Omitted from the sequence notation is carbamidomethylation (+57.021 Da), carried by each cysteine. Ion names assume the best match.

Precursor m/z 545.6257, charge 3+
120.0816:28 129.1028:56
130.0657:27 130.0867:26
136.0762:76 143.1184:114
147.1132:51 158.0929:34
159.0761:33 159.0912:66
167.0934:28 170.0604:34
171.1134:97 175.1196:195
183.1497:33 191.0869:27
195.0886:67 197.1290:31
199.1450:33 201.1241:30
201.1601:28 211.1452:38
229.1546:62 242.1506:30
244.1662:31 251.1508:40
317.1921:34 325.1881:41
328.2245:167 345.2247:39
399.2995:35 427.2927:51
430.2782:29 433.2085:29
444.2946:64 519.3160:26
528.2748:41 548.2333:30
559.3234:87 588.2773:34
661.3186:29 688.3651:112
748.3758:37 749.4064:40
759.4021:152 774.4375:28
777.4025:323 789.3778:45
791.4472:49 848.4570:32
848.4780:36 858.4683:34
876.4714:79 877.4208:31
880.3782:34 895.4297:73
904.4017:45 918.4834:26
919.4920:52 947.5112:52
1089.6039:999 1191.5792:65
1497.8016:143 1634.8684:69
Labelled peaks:
b7+ 777.4025
y1+ 175.1196
y7+ 759.4021
y14+ 1497.8016
y6+ 688.3651
y5+ 559.3234
b8+ 876.4714
precursor+ 1634.8684
b2+ 195.0886
b11+ 1191.5792
y4+ 444.2946
b9+ 947.5112
y14++ 749.4064
y3+ 345.2247
a8+ 848.4780
y1-NH3+ 158.0929
y8+ 858.4683
a2+ 167.0934
Proposed sequence: HGRPVTEVAEDVVAR
Certainty: 0.99
Calculated monoisotopic mass: 1633.8536 Da | Bonds covered: 9 of 14 | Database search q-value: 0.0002 | Species: Streptomyces rimosus | Neutral mass: 1633.855 Da | Order taken from the database: R3-E7, V13-A14

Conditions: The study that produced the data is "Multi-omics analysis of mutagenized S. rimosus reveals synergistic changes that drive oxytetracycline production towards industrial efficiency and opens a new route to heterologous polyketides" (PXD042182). The specimen is from Streptomyces rimosus subsp. rimosus. Sample details: material: cells. The peptides come from proteins digested with trypsin. Which instrument? Q Exactive HF. Note that fragments of known charge are reported as if singly charged.